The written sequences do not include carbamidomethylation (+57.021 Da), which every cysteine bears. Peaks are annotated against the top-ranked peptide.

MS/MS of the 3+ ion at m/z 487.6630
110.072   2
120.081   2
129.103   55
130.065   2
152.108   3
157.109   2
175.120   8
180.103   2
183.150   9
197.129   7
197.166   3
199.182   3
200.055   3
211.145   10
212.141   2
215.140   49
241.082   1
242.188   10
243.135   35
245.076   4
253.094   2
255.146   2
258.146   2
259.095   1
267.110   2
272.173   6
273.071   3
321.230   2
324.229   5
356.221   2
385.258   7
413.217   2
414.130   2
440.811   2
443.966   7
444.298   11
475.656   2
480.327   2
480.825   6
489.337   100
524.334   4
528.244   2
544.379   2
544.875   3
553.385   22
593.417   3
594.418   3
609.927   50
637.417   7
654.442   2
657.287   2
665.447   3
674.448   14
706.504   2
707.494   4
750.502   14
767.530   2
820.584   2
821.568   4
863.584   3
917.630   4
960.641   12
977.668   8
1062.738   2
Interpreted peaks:
m/z 175.12: y(1)
m/z 272.17: y(2)
m/z 385.26: y(3)
m/z 654.44: y(5)
m/z 767.53: y(6)
m/z 440.81: y(7)^2+
m/z 977.67: y(8)
m/z 489.34: y(8)^2+
m/z 553.39: y(9)^2+
m/z 609.93: y(10)^2+
m/z 674.45: y(11)^2+
m/z 243.14: b(2)
m/z 356.22: b(3)
m/z 157.11: y(1)-18
m/z 255.15: y(2)-17
m/z 524.33: y(4)-17
m/z 637.42: y(5)-17
m/z 750.50: y(6)-17
m/z 863.58: y(7)-17
m/z 960.64: y(8)-17
m/z 480.83: y(8)-17^2+
m/z 544.88: y(9)-17^2+
m/z 665.45: y(11)-18^2+
m/z 215.14: a(2)
m/z 183.15: int PL-28
m/z 211.15: int PL
m/z 242.19: int LK
m/z 324.23: int PLL
m/z 593.42: int PLLLR
m/z 706.50: int PLLLRL
Top hit: LELKPLLLRLPR
Assignment confidence: 0.99
Also possible: none found
Mods: none; Formula: C69H125N19O15; Calculated monoisotopic mass: 1459.9603 Da; Mass error: +4.7 ppm; Explained intensity: 73%; Backbone bonds with an ion: 10 of 11; Protein match: Fanconi anemia group E protein (FANCE, Q9HB96); Residues: 81-92; Organism: Homo sapiens; Measured neutral mass: 1459.967 Da; Order not shown by the fragments: L8-R9

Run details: Taxon: Homo sapiens. Protein digestion was performed with trypsin. Method used for fragmentation: HCD.